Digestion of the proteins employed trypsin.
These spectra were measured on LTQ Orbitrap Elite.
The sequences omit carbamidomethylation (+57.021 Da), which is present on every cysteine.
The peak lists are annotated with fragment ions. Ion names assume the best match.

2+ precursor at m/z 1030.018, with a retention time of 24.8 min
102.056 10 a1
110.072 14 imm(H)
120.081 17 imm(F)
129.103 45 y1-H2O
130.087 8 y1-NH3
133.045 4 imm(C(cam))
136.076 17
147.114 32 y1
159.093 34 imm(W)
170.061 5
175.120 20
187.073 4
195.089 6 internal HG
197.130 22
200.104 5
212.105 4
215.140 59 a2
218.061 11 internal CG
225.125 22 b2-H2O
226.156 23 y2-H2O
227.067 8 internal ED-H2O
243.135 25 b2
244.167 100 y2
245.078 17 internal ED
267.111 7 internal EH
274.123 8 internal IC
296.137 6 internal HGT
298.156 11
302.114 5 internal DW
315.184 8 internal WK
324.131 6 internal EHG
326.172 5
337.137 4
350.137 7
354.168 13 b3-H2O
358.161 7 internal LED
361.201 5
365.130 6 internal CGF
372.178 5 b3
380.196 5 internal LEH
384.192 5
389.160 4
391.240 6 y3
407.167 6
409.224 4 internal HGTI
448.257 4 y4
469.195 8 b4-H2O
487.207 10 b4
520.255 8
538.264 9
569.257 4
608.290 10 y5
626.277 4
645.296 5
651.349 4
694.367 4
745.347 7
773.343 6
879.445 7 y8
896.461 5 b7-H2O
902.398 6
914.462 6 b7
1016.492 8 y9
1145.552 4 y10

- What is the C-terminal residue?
  K = lysine.

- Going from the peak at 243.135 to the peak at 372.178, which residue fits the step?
  Here the gap is 129.043, a match for glutamate (E) with its residue mass of 129.043.

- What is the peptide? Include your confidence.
    ELEDWKLEHGTICGFPK (confidence 0.99)

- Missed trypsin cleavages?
  missed=1; after K6.

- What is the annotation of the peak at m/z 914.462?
  m/z 914.462 = b7; the first 7 residues (ELEDWKL), charge 1+.

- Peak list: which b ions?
  b2, b3, b4 and b7.